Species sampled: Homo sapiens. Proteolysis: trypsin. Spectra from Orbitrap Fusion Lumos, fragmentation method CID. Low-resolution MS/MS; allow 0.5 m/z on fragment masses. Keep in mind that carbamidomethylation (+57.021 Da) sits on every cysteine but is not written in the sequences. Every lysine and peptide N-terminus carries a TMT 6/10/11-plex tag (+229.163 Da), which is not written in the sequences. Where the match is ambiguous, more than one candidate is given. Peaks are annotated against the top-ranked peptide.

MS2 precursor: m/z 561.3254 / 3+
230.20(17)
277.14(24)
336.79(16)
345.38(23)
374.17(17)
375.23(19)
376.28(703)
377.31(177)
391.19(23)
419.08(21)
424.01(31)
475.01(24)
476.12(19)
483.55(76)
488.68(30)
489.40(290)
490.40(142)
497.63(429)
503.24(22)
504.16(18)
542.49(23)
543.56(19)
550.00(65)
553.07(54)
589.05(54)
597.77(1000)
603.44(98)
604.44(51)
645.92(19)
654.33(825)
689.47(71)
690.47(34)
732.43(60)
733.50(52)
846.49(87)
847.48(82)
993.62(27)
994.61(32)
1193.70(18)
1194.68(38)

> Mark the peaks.
345.38 (y4^2); 376.28 (y1); 419.08 (y5^2); 424.01 (b5^2); 489.40 (y2); 497.63 (b6^2); 542.49 (y3-18); 553.07 (b7-18^2); 597.77 (b8^2); 603.44 (b3); 604.44 (b3+i); 654.33 (b9^2); 689.47 (y4); 690.47 (y4+i); 732.43 (b4); 846.49 (b5); 993.62 (b6); 1193.70 (b8)

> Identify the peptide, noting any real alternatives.
* M[Oxidation]IIENFEALK: near certain, 99%

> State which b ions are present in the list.
b3, b4, b5, b6, b8 and b9.

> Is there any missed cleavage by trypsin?
None were missed.

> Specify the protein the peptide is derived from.
RNA-binding protein 26 (RBM26, Q5T8P6), residues 5 to 14.

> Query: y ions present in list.
y1, y2, y4 and y5.